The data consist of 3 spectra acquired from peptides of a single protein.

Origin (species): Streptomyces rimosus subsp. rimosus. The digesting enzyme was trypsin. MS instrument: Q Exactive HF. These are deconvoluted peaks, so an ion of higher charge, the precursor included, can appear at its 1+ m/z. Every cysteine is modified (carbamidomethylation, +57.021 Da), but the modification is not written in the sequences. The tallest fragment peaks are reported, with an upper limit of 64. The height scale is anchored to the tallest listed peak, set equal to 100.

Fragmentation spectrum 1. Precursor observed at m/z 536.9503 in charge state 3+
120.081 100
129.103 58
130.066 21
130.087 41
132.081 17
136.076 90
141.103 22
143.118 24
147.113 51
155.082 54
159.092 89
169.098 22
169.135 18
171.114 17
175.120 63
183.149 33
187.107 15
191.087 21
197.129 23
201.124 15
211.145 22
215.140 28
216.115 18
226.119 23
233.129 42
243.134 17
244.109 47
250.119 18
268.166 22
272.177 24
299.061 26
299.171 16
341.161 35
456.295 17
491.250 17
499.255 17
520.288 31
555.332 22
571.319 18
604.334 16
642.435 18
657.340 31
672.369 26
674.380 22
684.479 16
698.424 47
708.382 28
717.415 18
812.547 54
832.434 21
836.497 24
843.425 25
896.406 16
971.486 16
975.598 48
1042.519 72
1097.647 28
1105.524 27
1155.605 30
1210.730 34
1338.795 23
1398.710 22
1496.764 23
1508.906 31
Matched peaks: 129.103: y1-H2O; 130.087: y1-NH3; 147.113: y1; 159.092: imm W; 183.149: a2; 211.145: b2; 268.166: b3; 341.161: int. PGW; 499.255: y12+++; 520.288: y4; 657.340: y5; 843.425: y6; 971.486: y7; 1042.519: y8; 1155.605: y9; 1398.710: y11
Peptide: LPGWIAQWHEMIK
Estimated confidence: 0.99

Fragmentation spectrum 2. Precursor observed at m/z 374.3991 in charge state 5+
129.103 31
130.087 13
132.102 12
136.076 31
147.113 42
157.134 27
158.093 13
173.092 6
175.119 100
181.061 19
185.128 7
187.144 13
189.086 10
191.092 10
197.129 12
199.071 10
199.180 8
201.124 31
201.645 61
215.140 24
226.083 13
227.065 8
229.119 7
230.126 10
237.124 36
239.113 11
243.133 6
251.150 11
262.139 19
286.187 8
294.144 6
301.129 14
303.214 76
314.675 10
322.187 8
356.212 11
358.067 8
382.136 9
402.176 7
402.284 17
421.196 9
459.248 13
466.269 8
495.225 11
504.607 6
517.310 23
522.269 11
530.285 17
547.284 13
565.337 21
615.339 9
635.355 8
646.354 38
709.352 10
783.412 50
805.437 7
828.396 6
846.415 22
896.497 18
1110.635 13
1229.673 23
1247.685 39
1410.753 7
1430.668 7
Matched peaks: 136.076: imm Y; 158.093: y1-NH3; 175.119: y1; 187.144: int. IT-CO; 197.129: int. IT-H2O; 201.124: int. DI-CO; 201.645: y3++; 215.140: int. IT; 226.083: b2-H2O; 227.065: b2-NH3; 229.119: int. DI; 239.113: int. HT; 251.150: int. LH; 286.187: y2-NH3; 301.129: int. YH; 303.214: y2; 314.675: y5-H2O++; 382.136: int. HED; 402.176: int. TYH; 402.284: y3; 421.196: b7-H2O++; 495.225: int. LHED; 504.607: y12+++; 517.310: y4; 615.339: y10-H2O++; 646.354: y5; 783.412: y6; 896.497: y7; 1110.635: y9; 1229.673: y10-H2O; 1247.685: y10; 1410.753: y11
Peptide: QDITYHTLLHEDVKR
Estimated confidence: 0.99

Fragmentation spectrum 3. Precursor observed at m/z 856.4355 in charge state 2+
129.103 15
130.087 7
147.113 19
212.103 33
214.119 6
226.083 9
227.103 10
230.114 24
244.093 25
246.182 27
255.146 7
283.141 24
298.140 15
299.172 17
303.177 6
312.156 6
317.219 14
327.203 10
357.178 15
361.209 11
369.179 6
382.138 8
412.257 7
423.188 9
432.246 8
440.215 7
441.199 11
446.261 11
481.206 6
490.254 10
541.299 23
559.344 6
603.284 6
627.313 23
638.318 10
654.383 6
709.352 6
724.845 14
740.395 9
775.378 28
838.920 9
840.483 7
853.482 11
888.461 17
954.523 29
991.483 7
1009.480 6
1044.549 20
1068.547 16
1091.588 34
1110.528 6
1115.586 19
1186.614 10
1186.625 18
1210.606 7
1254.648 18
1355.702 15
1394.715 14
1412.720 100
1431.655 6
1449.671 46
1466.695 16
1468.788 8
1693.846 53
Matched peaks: 129.103: y1-H2O; 130.087: y1-NH3; 147.113: y1; 226.083: b2-H2O; 244.093: b2; 246.182: y2; 357.178: b3; 361.209: y3; 382.138: int. HED; 440.215: b4-H2O; 441.199: b4-NH3; 481.206: int. HEDV; 490.254: y4; 603.284: b5-H2O; 627.313: y5; 724.845: b12-H2O++; 740.395: y6; 853.482: y7; 954.523: y8; 1068.547: b9-NH3; 1091.588: y9; 1254.648: y10; 1355.702: y11; 1449.671: b12-NH3; 1466.695: b12; 1468.788: y12
Peptide: QDITYHTLLHEDVK
Estimated confidence: 0.99

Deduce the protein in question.
Citrate synthase (gltA2, A0ABY3Z882).

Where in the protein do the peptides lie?
QDITYHTLLHEDVK (110-123), QDITYHTLLHEDVKR (110-124), LPGWIAQWHEMIK (394-406).

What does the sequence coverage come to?
28 of 433 residues; coverage 6%.